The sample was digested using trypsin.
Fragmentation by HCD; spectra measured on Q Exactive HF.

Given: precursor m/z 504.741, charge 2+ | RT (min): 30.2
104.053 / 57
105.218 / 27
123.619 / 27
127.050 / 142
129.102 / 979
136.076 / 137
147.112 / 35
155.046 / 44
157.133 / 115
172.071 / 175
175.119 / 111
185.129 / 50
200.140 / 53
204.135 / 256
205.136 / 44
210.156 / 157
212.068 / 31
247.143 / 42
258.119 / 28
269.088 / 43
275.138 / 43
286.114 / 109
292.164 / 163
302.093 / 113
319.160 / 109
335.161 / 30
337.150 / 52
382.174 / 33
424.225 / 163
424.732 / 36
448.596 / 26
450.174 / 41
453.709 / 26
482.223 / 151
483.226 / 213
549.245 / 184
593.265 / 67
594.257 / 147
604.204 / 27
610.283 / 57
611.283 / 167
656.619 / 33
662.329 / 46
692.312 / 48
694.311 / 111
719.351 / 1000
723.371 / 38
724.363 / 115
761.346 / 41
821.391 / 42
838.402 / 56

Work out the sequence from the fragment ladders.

Precursor (2+) at m/z 504.741: neutral mass 1007.467 Da.

y series (read from the C-terminus; start 19.018, water plus a proton):
y1 147.112: +128.094 = K
y2 204.135: +57.023 = G
y3 319.160: +115.025 = D
y4 482.223: +163.063 = Y
y5 610.283: +128.060 = Q
y6 723.371: +113.088 = L/I
Interval from the last y ion to the full peptide (MH+): 285.10 = a gap of unknown composition

We read the b series from the N-terminus, starting from a proton (1.007):
b2 172.071: +171.064 = possibly G + N
b3 286.114: +114.043 = N

Result: [gap 171.064]NLQYDGK, incomplete where a mass is shown. Any L could be I.

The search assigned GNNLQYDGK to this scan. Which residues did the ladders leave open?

The gap of 171.064 is GN, calculated 171.064.
Peptide mass: 1007.467 Da (calculated).

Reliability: secure
Peak assignments: 129.102 y1-H2O; 136.076 Y immonium; 147.112 y1; 155.046 b2-NH3; 172.071 b2; 204.135 y2; 205.136 y2 iso1; 258.119 a3; 269.088 b3-NH3; 286.114 b3; 319.160 y3; 382.174 b4-NH3; 482.223 y4; 610.283 y5; 723.371 y6